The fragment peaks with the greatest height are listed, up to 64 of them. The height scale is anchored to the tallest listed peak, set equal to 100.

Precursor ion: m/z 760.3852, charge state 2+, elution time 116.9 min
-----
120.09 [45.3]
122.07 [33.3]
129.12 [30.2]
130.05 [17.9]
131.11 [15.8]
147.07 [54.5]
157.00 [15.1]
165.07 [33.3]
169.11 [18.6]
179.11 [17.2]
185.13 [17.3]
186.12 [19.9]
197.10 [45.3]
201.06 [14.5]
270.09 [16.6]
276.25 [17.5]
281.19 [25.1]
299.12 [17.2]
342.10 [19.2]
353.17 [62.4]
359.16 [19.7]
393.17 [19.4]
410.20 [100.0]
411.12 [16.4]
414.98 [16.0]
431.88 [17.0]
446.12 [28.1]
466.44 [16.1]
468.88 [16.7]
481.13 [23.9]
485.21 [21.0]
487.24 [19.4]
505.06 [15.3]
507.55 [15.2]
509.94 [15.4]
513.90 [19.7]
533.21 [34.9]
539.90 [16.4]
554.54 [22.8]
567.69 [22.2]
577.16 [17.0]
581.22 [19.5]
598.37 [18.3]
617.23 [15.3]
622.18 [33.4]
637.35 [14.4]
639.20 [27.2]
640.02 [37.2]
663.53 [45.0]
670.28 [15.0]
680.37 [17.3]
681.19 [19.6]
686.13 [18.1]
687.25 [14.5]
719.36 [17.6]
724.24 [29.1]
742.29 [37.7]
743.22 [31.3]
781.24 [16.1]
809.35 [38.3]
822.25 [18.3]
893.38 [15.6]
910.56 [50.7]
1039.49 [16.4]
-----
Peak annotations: 410.20 = b4, 353.17 = b3, 147.07 = y1, 910.56 = y8, 120.09 = imm F, 197.10 = a2, 809.35 = y7, 533.21 = y5, 129.12 = y1-H2O, 446.12 = y4, 481.13 = b5, 359.16 = y3, 393.17 = b4-NH3, 342.10 = y3-NH3, 822.25 = b8-H2O, 680.37 = y6, 1039.49 = y9, 411.12 = b4 iso1, 893.38 = y8-NH3
Peptide: [Gln->pyro-Glu]-QIQGAETEFSSLVK - firm, 99%
Mods: cyclisation to pyroglutamate on the N-terminus
Formula: C67H106N16O24
Calculated monoisotopic mass: 1518.7566 Da
Mass error: -0.5 ppm
Share of listed intensity explained: 41%
Bond coverage: 10 of 13
Species: Mus musculus
Measured neutral mass: 1518.756 Da
Residues the ladder does not order: Q1-Q3, L12-V13

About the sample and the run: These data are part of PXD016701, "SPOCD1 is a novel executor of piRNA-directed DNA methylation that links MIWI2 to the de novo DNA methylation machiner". The sample was obtained from Mus musculus. Sample details: material: foetal testis; time: embryonic day 16.5; genotype: wild type; treatment: benzonase; extract: anti-HA immunoprecipitation. Peptides were generated by digestion with trypsin. Data were collected with HCD fragmentation on Orbitrap Fusion Lumos. Fragment tolerance: 0.5 m/z.